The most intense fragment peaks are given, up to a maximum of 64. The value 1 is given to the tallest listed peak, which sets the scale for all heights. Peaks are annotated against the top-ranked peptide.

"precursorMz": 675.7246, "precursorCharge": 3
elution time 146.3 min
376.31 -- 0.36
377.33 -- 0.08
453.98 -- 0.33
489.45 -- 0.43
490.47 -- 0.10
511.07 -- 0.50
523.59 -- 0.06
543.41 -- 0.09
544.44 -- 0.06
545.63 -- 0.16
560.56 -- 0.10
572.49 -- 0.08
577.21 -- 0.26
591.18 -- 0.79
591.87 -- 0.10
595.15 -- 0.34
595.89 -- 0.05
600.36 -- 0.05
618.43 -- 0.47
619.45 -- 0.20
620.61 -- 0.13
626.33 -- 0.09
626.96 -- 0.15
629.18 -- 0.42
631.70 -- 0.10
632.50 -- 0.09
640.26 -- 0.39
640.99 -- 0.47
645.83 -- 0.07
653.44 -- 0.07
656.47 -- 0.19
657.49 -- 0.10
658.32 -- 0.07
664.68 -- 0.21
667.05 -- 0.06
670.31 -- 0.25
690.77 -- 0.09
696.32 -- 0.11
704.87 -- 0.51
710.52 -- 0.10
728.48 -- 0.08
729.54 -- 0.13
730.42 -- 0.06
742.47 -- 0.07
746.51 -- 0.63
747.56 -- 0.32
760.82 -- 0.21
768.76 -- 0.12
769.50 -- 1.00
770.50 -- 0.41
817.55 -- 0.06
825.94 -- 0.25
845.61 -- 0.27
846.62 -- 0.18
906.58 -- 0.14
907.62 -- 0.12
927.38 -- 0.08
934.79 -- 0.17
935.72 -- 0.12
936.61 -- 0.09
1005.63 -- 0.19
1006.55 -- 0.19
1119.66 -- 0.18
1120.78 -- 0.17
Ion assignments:
376.31 y1
377.33 y1+i
453.98 b6^2
489.45 y2
490.47 y2+i
511.07 b7^2
543.41 b3
560.56 y7^2
591.18 b8^2
600.36 y3-18
618.43 y3
619.45 y3+i
629.18 y8^2
640.26 b9^2
656.47 b4
657.49 b4+i
704.87 b10^2
728.48 y4-18
746.51 y4
747.56 y4+i
769.50 b5
770.50 b5+i
845.61 y5
846.62 y5+i
906.58 b6
1005.63 y6
1119.66 y7
Rank 1: (tmt)-ALELLHNC(cam)VQELK(tmt) [99%]
Chemical formula: C84[13C]8H155N21[15N]2O25S | Calculated mass: 2024.1494 Da | Precursor error: +1.3 ppm | Backbone bonds with an ion: 10 of 12 | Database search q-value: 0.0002 | Source protein: Trafficking protein particle complex subunit 10 (TRAPPC10, P48553) | Order not shown by the fragments: A1-E3

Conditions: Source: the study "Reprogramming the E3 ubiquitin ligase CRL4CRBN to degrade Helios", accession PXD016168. Origin (species): Homo sapiens. Sample details: run type: fraction series; strain: Jurkat; material: cells; health: T-cell acute lymphoblastic leukemia cell line; time: 4 hours; tmt channels: vehicle (DMSO) x3, ALV1 1 µM, ALV2 1 µM; fraction: 16. The digestion used trypsin. The measurements used Orbitrap Fusion Lumos as the mass spectrometer and CID for fragmentation. Fragment m/z values are accurate only to about 0.5.